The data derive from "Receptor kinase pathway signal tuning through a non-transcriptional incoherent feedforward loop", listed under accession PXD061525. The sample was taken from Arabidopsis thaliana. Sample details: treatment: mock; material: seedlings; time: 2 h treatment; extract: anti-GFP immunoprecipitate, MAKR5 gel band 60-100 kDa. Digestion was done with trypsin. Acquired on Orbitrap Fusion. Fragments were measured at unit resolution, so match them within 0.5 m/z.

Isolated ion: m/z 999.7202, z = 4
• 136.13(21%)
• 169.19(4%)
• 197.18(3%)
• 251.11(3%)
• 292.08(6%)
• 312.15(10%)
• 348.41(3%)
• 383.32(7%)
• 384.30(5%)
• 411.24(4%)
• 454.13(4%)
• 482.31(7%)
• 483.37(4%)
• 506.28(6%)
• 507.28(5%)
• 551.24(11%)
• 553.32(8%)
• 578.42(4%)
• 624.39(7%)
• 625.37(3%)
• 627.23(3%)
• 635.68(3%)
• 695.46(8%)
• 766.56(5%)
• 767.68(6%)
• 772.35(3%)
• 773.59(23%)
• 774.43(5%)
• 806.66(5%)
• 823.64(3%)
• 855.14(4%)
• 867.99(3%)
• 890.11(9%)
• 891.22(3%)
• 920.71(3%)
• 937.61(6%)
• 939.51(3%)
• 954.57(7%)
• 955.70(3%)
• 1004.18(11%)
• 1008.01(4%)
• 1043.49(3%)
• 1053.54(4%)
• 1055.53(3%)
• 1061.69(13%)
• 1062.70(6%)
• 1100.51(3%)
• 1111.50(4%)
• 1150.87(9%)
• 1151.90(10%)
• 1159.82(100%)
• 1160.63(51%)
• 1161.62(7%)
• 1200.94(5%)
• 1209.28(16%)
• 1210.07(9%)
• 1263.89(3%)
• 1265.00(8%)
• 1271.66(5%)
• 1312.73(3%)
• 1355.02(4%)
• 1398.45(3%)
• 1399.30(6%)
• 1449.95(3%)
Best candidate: APVDVAAAAGNYTSYQVPVDVEASGHYQQKEEDASNSK
Match confidence: almost certain
Other contenders: none
Chemical formula: C171H259N47O64
Explained intensity: 53%
Backbone bonds with an ion: 17 of 37
Measured neutral mass: 3994.852 Da
Order not fixed by the main ion series: A1-P2, V3-D4, Y12-T13, S14-Q16, P18-V19, A23-D33, A34-K38
Peak annotations: 506.28 y5, 890.11 y16²⁺, 954.57 y17²⁺ +E, 1004.18 y18²⁺ +V, 1061.69 y19²⁺ +D, 1159.82 y21²⁺ +PV, 1209.28 y22²⁺ +V, 1398.45 y25²⁺ +SYQ, 169.19 b2 +AP, 383.32 b4 +VD, 482.31 b5 +V, 553.32 b6 +A, 624.39 b7 +A, 695.46 b8 +A, 766.56 b9 +A, 823.64 b10 +G, 937.61 b11 +N, 1150.87 y21-H2O²⁺, 1271.66 b14-NH3, 773.59 y21³⁺ or y13-H2O²⁺, 136.13 immonium Y, 625.37 b7 iso1